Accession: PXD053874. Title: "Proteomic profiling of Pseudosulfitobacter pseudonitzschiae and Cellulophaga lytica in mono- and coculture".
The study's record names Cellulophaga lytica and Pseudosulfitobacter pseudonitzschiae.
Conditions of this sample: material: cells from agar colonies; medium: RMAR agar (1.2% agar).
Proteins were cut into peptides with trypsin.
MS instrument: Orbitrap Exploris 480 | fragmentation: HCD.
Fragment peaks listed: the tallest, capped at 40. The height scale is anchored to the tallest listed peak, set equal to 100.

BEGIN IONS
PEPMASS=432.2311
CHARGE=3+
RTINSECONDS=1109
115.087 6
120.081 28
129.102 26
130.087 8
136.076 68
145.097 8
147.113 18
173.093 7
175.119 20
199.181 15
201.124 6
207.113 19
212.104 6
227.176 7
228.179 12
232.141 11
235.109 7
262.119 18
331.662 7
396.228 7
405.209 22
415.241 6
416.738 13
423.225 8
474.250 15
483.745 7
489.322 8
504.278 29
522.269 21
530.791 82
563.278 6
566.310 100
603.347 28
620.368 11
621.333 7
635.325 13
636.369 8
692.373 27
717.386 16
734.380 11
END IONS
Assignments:
566.31 y10(2+)
530.79 y9(2+)
136.08 immonium Y
405.21 y3
175.12 y1
207.11 a2
474.25 y8(2+)
416.74 y7(2+)
145.10 int. AT-28
235.11 b2
173.09 int. AT
563.28 y5
201.12 int. IS
Top candidate: YAIDRISATER, 99%
Modifications: none
Mass error: +2.9 ppm
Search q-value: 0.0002
From protein: Diaminobutyrate decarboxylase (Celly_0226, F0RH23)
Residues: 18-28